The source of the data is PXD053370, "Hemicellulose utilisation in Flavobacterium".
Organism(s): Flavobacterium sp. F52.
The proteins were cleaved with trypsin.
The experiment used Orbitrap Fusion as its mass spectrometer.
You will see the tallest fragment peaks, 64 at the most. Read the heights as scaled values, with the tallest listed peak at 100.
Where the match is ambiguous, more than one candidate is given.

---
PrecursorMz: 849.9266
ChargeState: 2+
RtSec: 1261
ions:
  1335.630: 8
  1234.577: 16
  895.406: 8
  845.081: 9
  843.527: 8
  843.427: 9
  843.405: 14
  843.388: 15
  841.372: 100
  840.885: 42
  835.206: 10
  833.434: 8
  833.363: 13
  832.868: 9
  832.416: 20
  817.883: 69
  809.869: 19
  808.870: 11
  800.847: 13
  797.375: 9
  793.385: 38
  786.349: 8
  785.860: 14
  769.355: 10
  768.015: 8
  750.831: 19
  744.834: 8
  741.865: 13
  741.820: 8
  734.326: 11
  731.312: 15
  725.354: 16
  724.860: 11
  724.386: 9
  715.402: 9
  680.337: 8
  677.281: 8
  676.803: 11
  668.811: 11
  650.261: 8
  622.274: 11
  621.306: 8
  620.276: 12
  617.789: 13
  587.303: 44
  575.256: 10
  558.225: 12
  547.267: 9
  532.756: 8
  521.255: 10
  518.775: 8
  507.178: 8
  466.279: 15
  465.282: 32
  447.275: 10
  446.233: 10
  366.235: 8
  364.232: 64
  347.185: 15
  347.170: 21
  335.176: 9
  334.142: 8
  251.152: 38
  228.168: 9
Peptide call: IHITPNEVHHWGMK
Confidence: 90%
Also possible: -
Chemical formula: C77H115N23O19S; Precursor mass error: -4.3 ppm; Precursor neutral mass: 1697.839 Da; Order taken from the database: P5-H10, G12-K14
Annotated peaks:
| m/z | ion |
|---|---|
| 251.152 | b2 |
| 335.176 | y3 |
| 364.232 | b3 |
| 447.275 | b4-H2O |
| 465.282 | b4 |
| 521.255 | y4 |
| 617.789 | y10++ |
| 724.860 | y12++ |
| 793.385 | y13++ |
| 1234.577 | y10 |
| 1335.630 | y11 |
Another precursor seems to contribute: QAFNNM(ox)MMKPDVEK/2 at m/z 849.88, with b3 347.170, b5 575.256, y5 587.303, y6 715.402